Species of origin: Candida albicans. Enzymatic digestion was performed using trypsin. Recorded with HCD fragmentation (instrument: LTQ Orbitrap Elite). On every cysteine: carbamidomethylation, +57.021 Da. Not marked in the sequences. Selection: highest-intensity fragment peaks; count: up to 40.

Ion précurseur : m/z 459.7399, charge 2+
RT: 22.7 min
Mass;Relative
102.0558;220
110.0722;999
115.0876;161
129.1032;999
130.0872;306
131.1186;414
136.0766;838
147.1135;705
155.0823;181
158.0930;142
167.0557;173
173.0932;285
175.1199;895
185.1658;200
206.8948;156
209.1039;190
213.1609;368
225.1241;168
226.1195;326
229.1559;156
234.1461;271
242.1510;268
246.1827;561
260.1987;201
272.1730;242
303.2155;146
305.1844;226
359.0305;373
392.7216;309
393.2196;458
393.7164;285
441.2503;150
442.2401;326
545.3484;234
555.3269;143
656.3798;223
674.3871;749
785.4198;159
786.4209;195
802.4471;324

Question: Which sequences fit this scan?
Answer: EAYIHASK, confident

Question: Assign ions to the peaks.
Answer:
147.1135	y1
234.1461	y2
305.1844	y3
442.2401	y4
555.3269	y5
129.1032	y1-H2O
130.0872	y1-NH3
102.0558	a1
173.0932	a2
110.0722	imm. H
136.0766	imm. Y

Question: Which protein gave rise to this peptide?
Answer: Arf family guanine nucleotide exchange factor (SEC7, Q5ANF9), residues 935 to 942.

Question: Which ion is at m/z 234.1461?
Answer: The ion at m/z 234.1461 is y2, corresponding to the last 2 residues (SK), charge 1+.